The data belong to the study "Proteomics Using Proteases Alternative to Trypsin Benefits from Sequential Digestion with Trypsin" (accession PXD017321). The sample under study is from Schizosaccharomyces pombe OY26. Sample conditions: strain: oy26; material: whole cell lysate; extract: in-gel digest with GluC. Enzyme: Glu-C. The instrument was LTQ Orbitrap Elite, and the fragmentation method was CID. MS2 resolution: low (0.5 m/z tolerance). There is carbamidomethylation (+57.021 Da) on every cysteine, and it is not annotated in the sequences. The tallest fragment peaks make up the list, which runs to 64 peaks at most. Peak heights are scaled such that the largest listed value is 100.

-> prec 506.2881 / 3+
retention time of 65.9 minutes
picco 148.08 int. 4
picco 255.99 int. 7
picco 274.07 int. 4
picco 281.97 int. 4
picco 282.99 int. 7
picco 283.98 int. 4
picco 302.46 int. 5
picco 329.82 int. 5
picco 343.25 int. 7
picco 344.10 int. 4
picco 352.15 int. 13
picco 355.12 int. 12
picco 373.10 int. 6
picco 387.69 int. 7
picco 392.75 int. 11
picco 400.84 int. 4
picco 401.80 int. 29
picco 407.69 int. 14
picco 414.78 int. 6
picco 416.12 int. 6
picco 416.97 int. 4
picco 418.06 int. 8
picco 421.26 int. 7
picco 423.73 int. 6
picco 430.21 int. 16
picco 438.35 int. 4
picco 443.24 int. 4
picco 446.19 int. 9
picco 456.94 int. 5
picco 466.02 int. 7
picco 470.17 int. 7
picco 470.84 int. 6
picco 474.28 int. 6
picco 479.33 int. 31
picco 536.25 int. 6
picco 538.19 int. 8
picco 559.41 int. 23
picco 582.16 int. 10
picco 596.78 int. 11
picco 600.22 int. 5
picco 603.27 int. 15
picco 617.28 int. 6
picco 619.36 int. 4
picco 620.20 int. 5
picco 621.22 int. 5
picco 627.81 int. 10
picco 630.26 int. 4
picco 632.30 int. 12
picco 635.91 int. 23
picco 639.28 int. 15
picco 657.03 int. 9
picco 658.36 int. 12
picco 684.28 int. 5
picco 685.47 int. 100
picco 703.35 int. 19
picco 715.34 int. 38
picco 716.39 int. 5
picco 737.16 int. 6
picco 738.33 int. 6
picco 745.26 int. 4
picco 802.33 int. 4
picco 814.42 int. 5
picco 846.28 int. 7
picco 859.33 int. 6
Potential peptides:
- M(+15.99)RQTVAVGVIKAVE: secure, 99%
Monoisotopic mass: 1515.8443 Da
Intensity explained: 57%
Cleavages seen: 8 of 13
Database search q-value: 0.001
Observed mass: 1515.842 Da
Stretches of unproven order: M1-V5, K11-A12
Assigned peaks: 148.08 y1+, 446.19 y4+, 559.41 y5+, 658.36 y6+, 715.34 y7+, 814.42 y8+, 407.69 y8++, 443.24 y9++, 632.30 b5+, 703.35 b6+, 352.15 b6++, 802.33 b7+, 401.80 b7++, 859.33 b8+, 430.21 b8++, 479.33 b9++, 536.25 b10++, 635.91 b12++, 392.75 b7-H2O++, 685.47 y13++ or b13++, 716.39 y7+ iso1